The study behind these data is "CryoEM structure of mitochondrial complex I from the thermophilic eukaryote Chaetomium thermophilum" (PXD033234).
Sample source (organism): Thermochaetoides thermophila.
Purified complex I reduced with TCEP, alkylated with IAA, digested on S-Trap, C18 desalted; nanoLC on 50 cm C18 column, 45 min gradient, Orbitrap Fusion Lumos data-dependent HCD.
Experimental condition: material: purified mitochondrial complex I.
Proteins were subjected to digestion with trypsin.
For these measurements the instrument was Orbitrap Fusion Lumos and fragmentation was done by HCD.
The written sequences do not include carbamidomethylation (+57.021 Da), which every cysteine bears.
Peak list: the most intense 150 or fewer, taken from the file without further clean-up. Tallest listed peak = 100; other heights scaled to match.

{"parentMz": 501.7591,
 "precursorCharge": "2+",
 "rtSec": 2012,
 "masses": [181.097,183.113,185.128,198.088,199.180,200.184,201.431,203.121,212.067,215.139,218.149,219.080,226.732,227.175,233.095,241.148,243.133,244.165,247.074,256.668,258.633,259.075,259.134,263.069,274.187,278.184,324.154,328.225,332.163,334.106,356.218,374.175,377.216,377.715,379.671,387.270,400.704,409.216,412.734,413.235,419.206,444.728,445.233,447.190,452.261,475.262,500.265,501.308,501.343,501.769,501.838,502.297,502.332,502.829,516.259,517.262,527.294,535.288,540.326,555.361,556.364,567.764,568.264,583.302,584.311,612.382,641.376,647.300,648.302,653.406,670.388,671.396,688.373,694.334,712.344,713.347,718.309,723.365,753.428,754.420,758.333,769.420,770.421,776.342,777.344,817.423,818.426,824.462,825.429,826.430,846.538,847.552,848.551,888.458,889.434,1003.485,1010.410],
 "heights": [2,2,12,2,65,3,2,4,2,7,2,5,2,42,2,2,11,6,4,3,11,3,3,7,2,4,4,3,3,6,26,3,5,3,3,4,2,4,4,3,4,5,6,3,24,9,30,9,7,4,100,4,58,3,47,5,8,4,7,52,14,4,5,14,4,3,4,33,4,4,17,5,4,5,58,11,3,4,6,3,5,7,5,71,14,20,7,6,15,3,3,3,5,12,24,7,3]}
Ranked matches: {"ILEMPPM[+15.9949]R": "confident, 99%"}
Mods: oxidation on M7
Mass error: -0.2 ppm
Bonds covered: 5 of 7
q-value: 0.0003
Species: Chaetomium thermophilum
Observed mass: 1001.504 Da
Order not shown by the fragments: P6-R8
Peak assignments: 199.180 a2, 200.184 a2+i, 215.139 internal-LE-CO, 227.175 b2, 243.133 internal-LE, 258.633 y4(2+), 259.134 y4(2+)+i, 324.154 y5(2+), 328.225 a3, 356.218 b3, 374.175 internal-LEM, 379.671 y6-H2O(2+), 419.206 y3, 452.261 y4-CH4SO, 516.259 y4, 517.262 y4+i, 583.302 y5-CH4SO, 647.300 y5, 648.302 y5+i, 712.344 y6-CH4SO, 713.347 y6-CH4SO+i, 758.333 y6-H2O, 776.342 y6, 777.344 y6+i, 825.429 y7-CH4SO, 826.430 y7-CH4SO+i, 889.434 y7
Probable co-eluting peptide: GRNVLIESTFGSPK, charge 3, m/z 502.28; its peaks: 244.165 y2, 535.288 y5, 540.326 b5, 653.406 b6, 723.365 y7